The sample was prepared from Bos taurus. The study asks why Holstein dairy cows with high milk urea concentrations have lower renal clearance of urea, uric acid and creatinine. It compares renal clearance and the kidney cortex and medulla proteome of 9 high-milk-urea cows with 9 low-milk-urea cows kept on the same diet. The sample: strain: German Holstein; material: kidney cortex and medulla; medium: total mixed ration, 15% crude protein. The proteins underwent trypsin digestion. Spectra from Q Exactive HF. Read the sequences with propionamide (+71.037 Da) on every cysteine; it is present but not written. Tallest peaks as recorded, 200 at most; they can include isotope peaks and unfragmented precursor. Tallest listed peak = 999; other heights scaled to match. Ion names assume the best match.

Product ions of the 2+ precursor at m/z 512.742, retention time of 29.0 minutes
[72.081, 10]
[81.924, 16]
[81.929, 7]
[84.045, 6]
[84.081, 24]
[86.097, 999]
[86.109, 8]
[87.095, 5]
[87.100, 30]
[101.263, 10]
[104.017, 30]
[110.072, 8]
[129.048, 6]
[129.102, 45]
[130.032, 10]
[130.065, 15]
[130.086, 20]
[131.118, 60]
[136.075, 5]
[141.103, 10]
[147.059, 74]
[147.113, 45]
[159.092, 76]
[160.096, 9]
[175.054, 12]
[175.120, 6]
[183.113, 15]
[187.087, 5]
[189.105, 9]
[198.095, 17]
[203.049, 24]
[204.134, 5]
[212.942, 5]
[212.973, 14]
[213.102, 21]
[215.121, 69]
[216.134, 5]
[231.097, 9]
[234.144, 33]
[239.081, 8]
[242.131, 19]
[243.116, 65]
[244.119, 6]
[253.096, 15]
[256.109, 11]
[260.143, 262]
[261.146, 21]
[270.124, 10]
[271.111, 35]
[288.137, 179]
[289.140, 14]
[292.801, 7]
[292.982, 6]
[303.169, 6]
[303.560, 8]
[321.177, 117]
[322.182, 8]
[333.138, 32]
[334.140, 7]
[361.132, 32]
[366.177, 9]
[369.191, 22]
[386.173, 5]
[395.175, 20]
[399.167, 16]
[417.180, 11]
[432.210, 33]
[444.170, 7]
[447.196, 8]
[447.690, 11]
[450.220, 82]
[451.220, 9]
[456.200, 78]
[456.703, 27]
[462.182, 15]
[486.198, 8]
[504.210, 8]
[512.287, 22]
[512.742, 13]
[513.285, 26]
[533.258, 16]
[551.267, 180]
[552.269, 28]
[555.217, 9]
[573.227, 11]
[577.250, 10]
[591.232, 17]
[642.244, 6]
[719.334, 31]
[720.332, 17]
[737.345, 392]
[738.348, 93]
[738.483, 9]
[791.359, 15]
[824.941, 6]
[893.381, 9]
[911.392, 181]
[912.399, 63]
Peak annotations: 84.045 E-H2O immonium; 84.081 K-NH3 immonium; 86.097 L/I immonium; 87.100 L/I immonium M+1; 129.102 y1-H2O; 130.086 y1-NH3; 147.113 y1; 159.092 W immonium; 160.096 W immonium M+1; 216.134 y2-H2O; 231.097 int. TE; 234.144 y2; 260.143 a2; 261.146 a2 M+1; 270.124 b2-H2O; 288.137 b2; 289.140 b2 M+1; 303.169 y3-H2O; 321.177 y3; 322.182 y3 M+1; 333.138 int. CW-CO; 334.140 int. CW-CO M+1; 361.132 int. CW; 432.210 y4-H2O; 444.170 int. CWT-H2O; 447.196 y7-H2O²⁺; 447.690 y7-NH3²⁺; 450.220 y4; 451.220 y4 M+1; 456.200 y7²⁺; 456.703 y7²⁺ M+1; 462.182 int. CWT; 504.210 int. WTES; 512.742 parent²⁺; 533.258 y5-H2O; 551.267 y5; 552.269 y5 M+1; 719.334 y6-H2O; 720.332 y6-H2O M+1; 737.345 y6; 738.348 y6 M+1; 893.381 y7-H2O; 911.392 y7; 912.399 y7 M+1
ID: ICWTESSK (prob. 99%)
Modifications: only the fixed ones
Theoretical neutral mass: 1023.4695 Da
Intensity explained: 79%
Protein: Amine oxidase [flavin-containing] B (MAOB, P56560)
Protein positions: 155-162
Taxon: Bos taurus